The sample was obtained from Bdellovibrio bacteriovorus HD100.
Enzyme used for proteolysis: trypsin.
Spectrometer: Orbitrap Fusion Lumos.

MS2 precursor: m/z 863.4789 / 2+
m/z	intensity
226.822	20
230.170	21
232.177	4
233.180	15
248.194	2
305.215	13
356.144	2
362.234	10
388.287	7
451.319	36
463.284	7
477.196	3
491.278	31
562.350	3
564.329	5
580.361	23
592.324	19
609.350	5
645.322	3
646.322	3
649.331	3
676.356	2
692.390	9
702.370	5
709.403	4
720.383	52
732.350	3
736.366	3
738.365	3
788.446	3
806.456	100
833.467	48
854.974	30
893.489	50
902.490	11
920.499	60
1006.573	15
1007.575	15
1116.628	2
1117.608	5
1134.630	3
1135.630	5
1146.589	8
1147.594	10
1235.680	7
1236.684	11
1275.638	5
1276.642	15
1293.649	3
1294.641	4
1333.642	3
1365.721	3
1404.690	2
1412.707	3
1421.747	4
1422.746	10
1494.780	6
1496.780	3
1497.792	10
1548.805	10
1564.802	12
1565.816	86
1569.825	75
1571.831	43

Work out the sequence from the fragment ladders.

Precursor record: m/z 863.4789 | charge 2+ | neutral mass 1724.943 Da.

y series | from C-terminus | start H2O + H+ (19.018):
y1 451.319: +432.301 = K(+304.21)
y2 580.361: +129.042 = E
y3 709.403: +129.042 = E
y4 806.456: +97.053 = P
y5 893.489: +87.033 = S
y6 1006.573: +113.084 = L/I
y7 1134.630: +128.057 = Q
y8 1235.680: +101.050 = T
Whole peptide (MH+) minus the last y ion: 490.27 = possibly W, or A + D, or E + G, after taking off the terminal +304.21 (order not shown)

In the b series, reading runs from the N-terminus and begins at a proton (1.007):
b1 362.234: +361.227 = G with the terminal +304.21
b2 491.278: +129.044 = E
b3 592.324: +101.046 = T
b4 720.383: +128.059 = Q
b5 833.467: +113.084 = L/I
b6 920.499: +87.032 = S
b8 1146.589: +226.090 = possibly E + P (order not shown)
b9 1275.638: +129.049 = E
From the last b ion to the whole peptide (MH+ - H2O): 432.30 = K(+304.21)

Peptide matched to the spectrum: [TMTpro]-GETQLSPEEK[TMTpro], computed mass 1724.944 Da. Note that the steps do not separate L from I.

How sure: very strong
Assignments: 451.319 = y1, 580.361 = y2, 709.403 = y3, 806.456 = y4, 893.489 = y5, 1006.573 = y6, 1134.630 = y7, 1235.680 = y8, 362.234 = b1, 491.278 = b2, 592.324 = b3, 720.383 = b4, 833.467 = b5, 920.499 = b6, 1146.589 = b8, 1275.638 = b9, 562.350 = y2-H2O, 788.446 = y4-H2O, 1116.628 = y7-H2O, 1117.608 = y7-NH3, 702.370 = b4-H2O, 902.490 = b6-H2O, 463.284 = a2, 564.329 = a3, 692.390 = a4, 356.144 = internal PEE, 305.215 = cleaved tag, 1007.575 = y6 iso1, 1147.594 = b8 iso1